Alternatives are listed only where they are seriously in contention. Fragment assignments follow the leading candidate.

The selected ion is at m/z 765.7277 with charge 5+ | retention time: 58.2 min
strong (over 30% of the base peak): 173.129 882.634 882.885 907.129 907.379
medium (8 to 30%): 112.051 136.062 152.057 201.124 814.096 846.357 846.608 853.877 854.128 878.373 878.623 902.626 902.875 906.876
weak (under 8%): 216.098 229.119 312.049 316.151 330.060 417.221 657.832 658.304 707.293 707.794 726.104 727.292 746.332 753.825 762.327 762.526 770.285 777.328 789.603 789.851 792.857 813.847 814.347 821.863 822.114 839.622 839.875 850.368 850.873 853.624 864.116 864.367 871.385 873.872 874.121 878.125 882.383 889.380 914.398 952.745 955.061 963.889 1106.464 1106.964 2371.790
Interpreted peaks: 417.221 y4, 770.285 y7, 707.293 y12++, 201.124 b2, 316.151 b3, 658.304 y12-H3PO4++, 850.368 y16-H3PO4++, 914.398 y18-H3PO4++, 173.129 a2, 762.327 prec-NH3^5, 707.794 y12++ M+1, 762.526 prec-NH3^5 M+1, 850.873 y16-H3PO4++ M+1
Interpretation: SLDGAEFSRPASVSENHDAGPDGDKRDEDGES(ph)GGQR
Match probability: 0.60
Other possibilities: something else (prob. 0.40)
Neutral mass: 3823.602 Da

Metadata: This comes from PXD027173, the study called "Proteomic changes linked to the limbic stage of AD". organism=Homo sapiens. Sample details: material: brain tissue, entorhinal cortex; clinical group: Alzheimer's disease (Braak stage III-IV); extract: Fe(III)-IMAC phosphopeptide enrichment. Protein cleavage by trypsin. Measured on Q Exactive HF (HCD).